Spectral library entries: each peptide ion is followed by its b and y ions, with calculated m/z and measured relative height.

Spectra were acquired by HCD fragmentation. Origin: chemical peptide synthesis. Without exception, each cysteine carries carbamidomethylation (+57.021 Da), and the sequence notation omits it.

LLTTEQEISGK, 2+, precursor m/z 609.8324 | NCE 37
147.113 24 y1
204.134 31 y2
227.175 78 b2
291.166 100 y3
328.223 10 b3
404.250 55 y4
446.225 2 y8^2
533.293 36 y5
661.352 36 y6
790.394 46 y7
815.415 1 b7
891.442 48 y8
992.490 87 y9
1105.573 10 y10

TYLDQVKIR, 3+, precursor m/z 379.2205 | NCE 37
175.119 57 y1
265.118 8 b2
288.203 32 y2
322.216 3 y5^2
379.730 22 y6^2
416.298 74 y3
436.272 7 y7^2
515.366 72 y4
643.425 67 y5
758.452 100 y6
871.536 17 y7

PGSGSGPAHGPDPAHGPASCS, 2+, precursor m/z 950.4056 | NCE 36
155.081 51 b2
242.114 49 b3
266.081 24 y2
299.135 8 b4
353.113 21 y3
521.202 40 y5
578.224 56 y6
593.268 16 b14^2
611.278 13 b8
661.797 6 b15^2
690.308 16 b16^2
715.283 59 y7
738.834 9 b17^2
748.337 69 b9
774.353 16 b18^2
805.359 25 b10
883.373 84 y9
1017.438 100 b12
1095.452 13 y11
1152.474 38 y12
1185.528 23 b14
1289.533 13 y13
1322.587 21 b15
1379.609 7 b16

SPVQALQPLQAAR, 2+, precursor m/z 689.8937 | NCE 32
175.119 7 y1
185.092 33 b2
246.156 4 y2
284.160 23 b3
317.193 7 y3
328.198 1 y6^2
412.219 24 b4
445.252 6 y4
483.256 25 b5
548.317 2 y10^2
558.336 3 y5
596.340 12 b6
646.378 3 y12^2
655.389 100 y6
724.399 6 b7
783.447 45 y7
896.531 46 y8
967.568 51 y9
1095.627 36 y10
1194.695 12 y11

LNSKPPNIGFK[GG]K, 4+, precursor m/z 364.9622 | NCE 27
147.113 20 y1
228.134 19 b2
268.663 8 y3^2
315.166 3 b3
319.187 2 b6^2
389.251 13 y2
410.572 2 y10^3
432.751 6 b8^2
443.261 3 b4
459.264 14 y7^2
461.261 5 b9^2
507.790 98 y8^2
536.319 100 y3
540.314 2 b5
571.838 7 y9^2
593.341 41 y4
615.354 22 y10^2
706.425 14 y5
751.410 5 b7
820.468 6 y6
917.520 9 y7
1014.573 6 y8

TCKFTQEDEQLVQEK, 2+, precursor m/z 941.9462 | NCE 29
147.113 8 y1
262.086 100 b2
276.155 24 y2
390.181 46 b3
404.214 64 y3
503.282 58 y4
537.249 58 b4
616.366 23 y5
638.297 29 b5
690.809 6 b11^2
744.425 9 y6
766.355 17 b6
811.407 95 y13^2
873.468 39 y7
891.422 7 y14^2
895.398 10 b7
988.495 30 y8
1010.425 23 b8
1117.537 46 y9
1245.596 41 y10
1346.643 82 y11
1380.610 17 b11
1479.678 37 b12
1493.712 67 y12
1621.807 8 y13

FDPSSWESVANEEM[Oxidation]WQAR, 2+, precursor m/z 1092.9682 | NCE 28
175.119 9 y1
246.156 14 y2
263.103 3 b2
374.215 13 y3
447.187 5 b4
534.219 7 b5
560.294 14 y4
707.329 10 y5
720.299 17 b6
826.362 7 y13^2
836.372 15 y6
849.341 25 b7
936.373 8 b8
961.921 100 y16^2
965.415 17 y7
1019.434 2 y17^2
1035.442 16 b9
1079.458 39 y8
1106.479 7 b10
1150.495 79 y9
1220.522 1 b11
1249.563 16 y10
1336.595 38 y11
1465.638 24 y12
1651.717 5 y13
1738.749 1 y14